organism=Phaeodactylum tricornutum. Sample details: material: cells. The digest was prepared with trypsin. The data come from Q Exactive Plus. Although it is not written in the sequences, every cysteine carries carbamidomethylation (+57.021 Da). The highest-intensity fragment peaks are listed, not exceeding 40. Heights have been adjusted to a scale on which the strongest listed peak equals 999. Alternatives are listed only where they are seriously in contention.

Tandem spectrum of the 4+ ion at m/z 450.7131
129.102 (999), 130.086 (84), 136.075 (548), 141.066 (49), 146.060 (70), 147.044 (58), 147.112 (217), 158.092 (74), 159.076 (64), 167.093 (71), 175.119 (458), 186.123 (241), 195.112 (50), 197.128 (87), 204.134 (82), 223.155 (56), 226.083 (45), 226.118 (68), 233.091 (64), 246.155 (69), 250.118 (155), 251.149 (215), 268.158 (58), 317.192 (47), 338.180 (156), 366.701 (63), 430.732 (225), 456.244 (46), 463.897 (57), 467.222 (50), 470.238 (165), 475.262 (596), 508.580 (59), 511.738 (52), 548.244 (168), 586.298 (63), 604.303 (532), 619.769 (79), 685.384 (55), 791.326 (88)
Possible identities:
* NYDERFDAGKEGTAAR [probable]
PTMs: none | Calculated mass: 1798.8234 Da | Intensity explained: 53% | Cleavages seen: 7 of 15 | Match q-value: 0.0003 | Protein match: Uncharacterized protein (PTTT1_LOCUS27554, A0A8J9SAZ8) | Position in protein: 82-97 | Residues the ladder does not order: N1-D7, A8-G9, G12-T13
Fragment ions:
129.102 999 unassigned
130.086 84 unassigned
136.075 548 imm(Y)
141.066 49 int GT-H2O
146.060 70 unassigned
147.044 58 unassigned
147.112 217 unassigned
158.092 74 y1-NH3
159.076 64 int GT
167.093 71 unassigned
175.119 458 y1
186.123 241 int GK
195.112 50 unassigned
197.128 87 unassigned
204.134 82 unassigned
223.155 56 unassigned
226.083 45 unassigned
226.118 68 unassigned
233.091 64 unassigned
246.155 69 y2
250.118 155 a2
251.149 215 unassigned
268.158 58 unassigned
317.192 47 y3
338.180 156 unassigned
366.701 63 y7++
430.732 225 y9++
456.244 46 unassigned
463.897 57 unassigned
467.222 50 unassigned
470.238 165 unassigned
475.262 596 y5
508.580 59 unassigned
511.738 52 unassigned
548.244 168 int DERF
586.298 63 y6-H2O
604.303 532 y6
619.769 79 unassigned
685.384 55 unassigned
791.326 88 unassigned